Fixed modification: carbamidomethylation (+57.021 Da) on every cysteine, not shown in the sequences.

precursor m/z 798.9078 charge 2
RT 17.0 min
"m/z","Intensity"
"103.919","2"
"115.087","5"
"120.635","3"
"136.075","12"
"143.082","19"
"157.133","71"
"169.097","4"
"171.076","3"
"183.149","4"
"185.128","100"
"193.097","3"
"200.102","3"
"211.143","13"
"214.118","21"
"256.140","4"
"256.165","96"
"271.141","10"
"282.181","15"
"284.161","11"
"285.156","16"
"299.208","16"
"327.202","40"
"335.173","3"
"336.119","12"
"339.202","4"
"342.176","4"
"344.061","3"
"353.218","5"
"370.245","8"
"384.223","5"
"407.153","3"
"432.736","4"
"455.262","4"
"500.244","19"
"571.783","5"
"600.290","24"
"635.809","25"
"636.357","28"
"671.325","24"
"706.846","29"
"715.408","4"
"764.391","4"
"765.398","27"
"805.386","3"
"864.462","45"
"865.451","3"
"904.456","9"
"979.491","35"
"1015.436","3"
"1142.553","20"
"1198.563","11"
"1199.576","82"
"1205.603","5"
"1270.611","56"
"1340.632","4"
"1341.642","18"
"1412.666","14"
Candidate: ALAAAGYDVEK[Label:13C(6)15N(2)]NNSR[Label:13C(6)15N(4)]
Confidence in the match: 0.99
Calculated monoisotopic mass: 1595.8023 Da; Intensity explained: 83%; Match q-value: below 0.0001; Precursor neutral mass: 1595.801 Da
Identified fragments: internal AA-CO 115.087, Imm-Y 136.075, internal AA 143.082, a2 157.133, b2 185.128, internal AAG 200.102, internal AAA 214.118, b3 256.165, internal AAAG 271.141, a4 299.208, b4 327.202, internal GYD 336.119, internal AGYD 407.153, y7^2 432.736, b6 455.262, y4 500.244, y9^2 571.783, y10^2 600.290, y11^2 635.809, y5 636.357, y12^2 671.325, b14^2 706.846, y6 765.398, y7 864.462, y8 979.491, y9 1142.553, y10 1199.576, y11 1270.611, y12 1341.642

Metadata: Organism of origin: Homo sapiens. Recorded for this sample: strain: HEK293T; material: nuclear extract pull-down; extract: mononucleosome pull-down, in-gel digest; bait: H2AK119ub1 mononucleosome and unmodified H2A mononucleosome mixed. Enzyme used for proteolysis: trypsin. Instrument = Q Exactive; fragmentation = HCD.